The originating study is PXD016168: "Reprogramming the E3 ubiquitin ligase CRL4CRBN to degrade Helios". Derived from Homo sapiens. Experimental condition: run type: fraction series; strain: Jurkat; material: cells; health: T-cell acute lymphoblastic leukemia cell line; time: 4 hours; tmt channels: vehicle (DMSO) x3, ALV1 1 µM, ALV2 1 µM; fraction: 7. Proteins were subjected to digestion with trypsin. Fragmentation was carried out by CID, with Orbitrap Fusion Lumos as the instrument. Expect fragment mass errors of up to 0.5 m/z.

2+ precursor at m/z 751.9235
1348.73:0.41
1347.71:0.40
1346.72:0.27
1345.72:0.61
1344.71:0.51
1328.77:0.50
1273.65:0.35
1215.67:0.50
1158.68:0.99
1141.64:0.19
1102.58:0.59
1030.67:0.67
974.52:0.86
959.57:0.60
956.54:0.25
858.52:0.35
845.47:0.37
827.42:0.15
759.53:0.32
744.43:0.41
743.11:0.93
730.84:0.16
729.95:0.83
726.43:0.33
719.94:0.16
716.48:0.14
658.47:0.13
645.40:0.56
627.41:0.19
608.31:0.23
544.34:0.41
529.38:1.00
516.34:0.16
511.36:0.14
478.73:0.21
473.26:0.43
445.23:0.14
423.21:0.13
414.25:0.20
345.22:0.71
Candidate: (tmt)-DQATVTEQLLR
Certainty: very strong, 99%
Modifications: a TMT 6/10/11-plex tag on the N-terminus; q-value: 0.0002; Organism: Homo sapiens; Measured neutral mass: 1501.832 Da; Residues whose order the peaks leave open: none
Annotated peaks: 529.38 [y4] | 658.47 [y5] | 759.53 [y6] | 858.52 [y7] | 959.57 [y8] | 1030.67 [y9] | 1158.68 [y10] | 345.22 [b1] | 473.26 [b2] | 544.34 [b3] | 645.40 [b4] | 744.43 [b5] | 845.47 [b6] | 974.52 [b7] | 1102.58 [b8] | 1215.67 [b9] | 1328.77 [b10] | 511.36 [y4-H2O] | 1141.64 [y10-NH3] | 627.41 [b4-H2O] | 726.43 [b5-H2O] | 827.42 [b6-H2O] | 956.54 [b7-H2O] | 445.23 [a2] | 516.34 [a3] | 716.48 [a5] | 743.11 [precursor-H2O++]